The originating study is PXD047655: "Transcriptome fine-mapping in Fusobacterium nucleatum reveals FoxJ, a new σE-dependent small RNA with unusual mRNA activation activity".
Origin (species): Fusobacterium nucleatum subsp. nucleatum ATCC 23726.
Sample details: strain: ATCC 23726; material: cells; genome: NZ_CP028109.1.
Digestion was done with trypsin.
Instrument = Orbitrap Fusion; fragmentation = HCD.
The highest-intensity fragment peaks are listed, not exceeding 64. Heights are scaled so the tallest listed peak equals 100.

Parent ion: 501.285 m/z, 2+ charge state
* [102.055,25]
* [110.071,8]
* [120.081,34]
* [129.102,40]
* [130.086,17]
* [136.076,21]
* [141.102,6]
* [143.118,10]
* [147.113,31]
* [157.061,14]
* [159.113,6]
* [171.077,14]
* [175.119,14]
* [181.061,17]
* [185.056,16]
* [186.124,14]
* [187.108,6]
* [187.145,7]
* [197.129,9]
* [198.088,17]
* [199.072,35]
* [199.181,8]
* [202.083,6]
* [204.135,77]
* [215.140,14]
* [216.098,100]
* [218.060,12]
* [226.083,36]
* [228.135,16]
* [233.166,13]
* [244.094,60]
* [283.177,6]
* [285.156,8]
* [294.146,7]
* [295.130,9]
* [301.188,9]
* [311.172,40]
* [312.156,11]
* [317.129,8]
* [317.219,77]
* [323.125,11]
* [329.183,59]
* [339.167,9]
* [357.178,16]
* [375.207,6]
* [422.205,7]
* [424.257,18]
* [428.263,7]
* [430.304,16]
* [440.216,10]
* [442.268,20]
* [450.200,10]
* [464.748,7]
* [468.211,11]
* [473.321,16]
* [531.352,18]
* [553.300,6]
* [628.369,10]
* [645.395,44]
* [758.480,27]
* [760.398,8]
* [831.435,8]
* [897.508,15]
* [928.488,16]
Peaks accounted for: 216.098 = a2 | 317.219 = y3 | 204.135 = y2 | 244.094 = b2 | 329.183 = a3 | 645.395 = y6 | 129.102 = y1-H2O | 226.083 = b2-H2O | 147.113 = y1 | 758.480 = y7 | 102.055 = immonium E | 442.268 = int INTI | 531.352 = y5 | 130.086 = y1-NH3 | 430.304 = y4 | 357.178 = b3 | 228.135 = int IN | 215.140 = int TI | 186.124 = y2-H2O | 628.369 = y6-NH3 | 197.129 = int TI-H2O | 339.167 = b3-H2O | 187.145 = int TI-CO | 187.108 = y2-NH3
Call: NEINTIIGK
Reliability: 0.98
Could also be: none
Modifications: none
Elemental formula: C43H76N12O15
Theoretical neutral mass: 1000.5553 Da
Intensity explained: 60%
Backbone bonds with an ion: 7 of 8
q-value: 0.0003
Stretches of unproven order: N1-E2